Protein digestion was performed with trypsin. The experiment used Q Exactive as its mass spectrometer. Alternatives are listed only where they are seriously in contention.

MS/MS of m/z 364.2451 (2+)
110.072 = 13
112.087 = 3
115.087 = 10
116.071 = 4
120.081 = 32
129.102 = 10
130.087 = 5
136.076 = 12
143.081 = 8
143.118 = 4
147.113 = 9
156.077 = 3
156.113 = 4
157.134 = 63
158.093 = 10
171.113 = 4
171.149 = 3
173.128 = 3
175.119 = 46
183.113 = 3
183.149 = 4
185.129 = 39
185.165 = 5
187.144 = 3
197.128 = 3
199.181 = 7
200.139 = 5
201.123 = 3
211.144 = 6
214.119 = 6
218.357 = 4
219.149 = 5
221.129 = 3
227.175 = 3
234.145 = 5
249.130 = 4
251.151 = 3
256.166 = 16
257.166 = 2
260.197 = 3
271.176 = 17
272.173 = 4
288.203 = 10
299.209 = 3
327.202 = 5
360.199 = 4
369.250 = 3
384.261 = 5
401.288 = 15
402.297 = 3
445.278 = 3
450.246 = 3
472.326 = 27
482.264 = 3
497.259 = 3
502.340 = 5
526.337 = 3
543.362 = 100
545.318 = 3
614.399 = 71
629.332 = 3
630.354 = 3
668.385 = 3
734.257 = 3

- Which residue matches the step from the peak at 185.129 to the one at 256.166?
  Observed difference: 71.037. Matching residue: alanine (A). Residue mass: 71.037.

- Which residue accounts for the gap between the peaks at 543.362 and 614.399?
  Gap of 71.037 observed, consistent with residue mass 71.037 for alanine (A).

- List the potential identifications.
  LAAALLR
Reliability: fairly high, 95%

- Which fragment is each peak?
  imm(R-NH3) 112.087
internal AA-CO 115.087
internal AA 143.081
a2 157.134
y1-NH3 158.093
y1 175.119
b2 185.129
internal LL-CO 199.181
internal AAA 214.119
internal LL 227.175
b3 256.166
y2-NH3 271.176
y2 288.203
a4 299.209
b4 327.202
internal AALL 369.250
y3-NH3 384.261
y3 401.288
y4 472.326
y5-NH3 526.337
y5 543.362
y6 614.399